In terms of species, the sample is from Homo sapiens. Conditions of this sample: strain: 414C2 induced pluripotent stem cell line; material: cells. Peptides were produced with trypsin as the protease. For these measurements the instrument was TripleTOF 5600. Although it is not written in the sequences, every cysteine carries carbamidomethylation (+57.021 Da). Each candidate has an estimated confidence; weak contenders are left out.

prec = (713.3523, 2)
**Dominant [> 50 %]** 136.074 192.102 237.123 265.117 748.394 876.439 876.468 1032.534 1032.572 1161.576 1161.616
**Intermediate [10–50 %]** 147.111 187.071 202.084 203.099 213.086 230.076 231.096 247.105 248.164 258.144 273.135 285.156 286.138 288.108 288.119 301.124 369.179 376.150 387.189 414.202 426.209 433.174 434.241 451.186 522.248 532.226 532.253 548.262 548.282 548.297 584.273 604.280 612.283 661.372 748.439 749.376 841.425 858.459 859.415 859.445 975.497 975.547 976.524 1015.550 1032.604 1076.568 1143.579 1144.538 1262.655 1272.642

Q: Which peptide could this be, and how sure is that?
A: YTEGVQSLNWTK
Confidence in the match: near certain

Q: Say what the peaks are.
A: 136.074 immonium Y, 147.111 y1, 187.071 internal-EG, 213.086 internal-TE-H2O, 231.096 internal-TE, 237.123 a2, 247.105 b2-H2O, 248.164 y2, 265.117 b2, 285.156 internal-GVQ, 286.138 internal-EGV, 288.119 internal-TEG, 376.150 b3-H2O, 387.189 internal-TEGV, 414.202 internal-EGVQ, 433.174 b4-H2O, 434.241 y3, 451.186 b4, 548.282 y4, 661.372 y5, 748.394 y6, 858.459 y7-H2O, 859.445 y7-NH3, 876.468 y7, 1032.534 y9, 1143.579 y10-H2O, 1161.576 y10, 1262.655 y11

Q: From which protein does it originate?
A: FACT complex subunit SPT16 (SUPT16H, Q9Y5B9), residues 893 to 904.

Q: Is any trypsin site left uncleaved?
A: There are none.

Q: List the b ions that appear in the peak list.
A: b2 and b4.

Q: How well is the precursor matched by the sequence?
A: Calculation gives m/z 713.3541, hence an error of -2.5 ppm.